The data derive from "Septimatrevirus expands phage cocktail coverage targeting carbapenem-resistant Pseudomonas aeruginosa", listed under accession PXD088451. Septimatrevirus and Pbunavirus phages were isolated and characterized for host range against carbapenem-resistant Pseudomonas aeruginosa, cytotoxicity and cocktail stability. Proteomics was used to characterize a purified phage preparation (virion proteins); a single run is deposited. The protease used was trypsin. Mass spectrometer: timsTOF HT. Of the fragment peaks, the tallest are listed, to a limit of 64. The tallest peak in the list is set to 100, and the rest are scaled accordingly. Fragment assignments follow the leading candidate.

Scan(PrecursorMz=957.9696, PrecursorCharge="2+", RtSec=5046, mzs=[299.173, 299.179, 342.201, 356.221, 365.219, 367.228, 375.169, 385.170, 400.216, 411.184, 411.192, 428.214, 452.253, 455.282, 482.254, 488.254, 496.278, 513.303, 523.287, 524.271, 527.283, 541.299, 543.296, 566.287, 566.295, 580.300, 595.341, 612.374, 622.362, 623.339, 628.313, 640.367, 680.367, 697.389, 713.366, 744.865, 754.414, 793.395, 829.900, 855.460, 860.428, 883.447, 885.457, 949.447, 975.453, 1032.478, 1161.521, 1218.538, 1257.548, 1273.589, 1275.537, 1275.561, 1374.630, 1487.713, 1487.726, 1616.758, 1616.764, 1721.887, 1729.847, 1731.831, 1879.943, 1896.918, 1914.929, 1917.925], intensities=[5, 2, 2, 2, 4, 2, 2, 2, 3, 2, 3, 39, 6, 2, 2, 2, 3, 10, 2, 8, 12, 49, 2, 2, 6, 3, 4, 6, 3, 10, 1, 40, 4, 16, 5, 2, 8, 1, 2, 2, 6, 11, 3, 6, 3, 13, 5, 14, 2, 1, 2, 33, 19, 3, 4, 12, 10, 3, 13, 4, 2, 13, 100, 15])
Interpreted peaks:
- y3 +FAK, 365.22
- y4 +S, 452.25
- y5 +N, 566.30
- y6 +F, 713.37
- y7 +F, 860.43
- y8 +D, 975.45
- y9 +G, 1032.48
- y10 +E, 1161.52
- y11 +G, 1218.54
- y12 +G, 1275.56
- y13 +V, 1374.63
- y14 +I, 1487.71
- y15 +E, 1616.76
- y16 +I, 1729.85
- b3 +ANI, 299.17
- b4 +E, 428.21
- b5 +I, 541.30
- b6 +V, 640.37
- b7 +G, 697.39
- b8 +G, 754.41
- b9 +E, 883.45
- y12-H2O, 1257.55
- b4-NH3, 411.18
- b5-H2O, 523.29
- b5-NH3, 524.27
- b6-H2O, 622.36
- b6-NH3, 623.34
- b7-NH3, 680.37
- a4, 400.22
- a5, 513.30
- a6, 612.37
- a9, 855.46
- precursor-NH3++, 949.45
- precursor, 1914.93
- int(EIV), 342.20
- int(IEI), 356.22
Potential peptides: {"ANIEIVGGEGDFFNSFAK": "very high"}
Formula: C87H127N21O28 | Theoretical neutral mass: 1913.9159 Da | Mass error: +4.5 ppm | Matched intensity: 82% | Bonds covered: 14 of 17 | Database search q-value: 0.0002 | Measured neutral mass: 1913.925 Da | Residues the ladder does not order: A1-N2, F16-K18